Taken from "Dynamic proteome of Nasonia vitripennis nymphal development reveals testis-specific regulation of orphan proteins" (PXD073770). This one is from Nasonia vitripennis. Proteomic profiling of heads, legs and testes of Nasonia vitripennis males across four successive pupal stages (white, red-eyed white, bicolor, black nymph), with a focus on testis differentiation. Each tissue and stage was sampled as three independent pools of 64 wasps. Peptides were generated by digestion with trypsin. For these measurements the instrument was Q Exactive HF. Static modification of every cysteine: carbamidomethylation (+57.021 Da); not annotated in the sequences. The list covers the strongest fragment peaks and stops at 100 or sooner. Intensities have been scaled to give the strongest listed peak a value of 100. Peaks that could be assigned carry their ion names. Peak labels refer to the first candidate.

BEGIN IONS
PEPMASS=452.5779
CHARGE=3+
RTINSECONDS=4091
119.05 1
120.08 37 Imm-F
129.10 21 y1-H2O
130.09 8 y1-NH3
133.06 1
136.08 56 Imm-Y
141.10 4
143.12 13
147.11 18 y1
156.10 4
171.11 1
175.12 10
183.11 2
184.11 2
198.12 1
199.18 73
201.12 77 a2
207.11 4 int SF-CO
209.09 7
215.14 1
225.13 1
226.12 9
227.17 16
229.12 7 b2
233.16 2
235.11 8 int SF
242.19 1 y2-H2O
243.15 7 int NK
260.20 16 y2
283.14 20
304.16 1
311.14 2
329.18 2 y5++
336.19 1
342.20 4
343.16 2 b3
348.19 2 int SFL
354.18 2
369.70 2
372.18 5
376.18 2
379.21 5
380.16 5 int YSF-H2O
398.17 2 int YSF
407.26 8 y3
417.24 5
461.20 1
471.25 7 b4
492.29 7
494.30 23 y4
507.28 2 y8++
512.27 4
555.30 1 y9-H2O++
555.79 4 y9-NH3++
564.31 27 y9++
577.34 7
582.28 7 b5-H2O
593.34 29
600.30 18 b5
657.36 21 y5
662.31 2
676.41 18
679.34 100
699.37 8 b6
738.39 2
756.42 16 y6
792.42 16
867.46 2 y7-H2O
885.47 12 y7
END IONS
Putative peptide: DINKEVYSFLK, 99%
PTMs: none
Formula: C63H98N14O19
Monoisotopic mass: 1354.7133 Da
Intensity explained: 53%
Bonds covered: 9 of 10
Protein: Aconitate hydratase, mitochondrial (A0A7M7IW42)
Position in protein: 150-160
Neutral mass: 1354.712 Da
Order not fixed by the main ion series: D1-I2
Probable co-eluting peptide: LIDFLER (2+), giving y1 175.12, b2 227.17, y2 304.16, b3 342.20, y3 417.24, y5 679.34, y6 792.42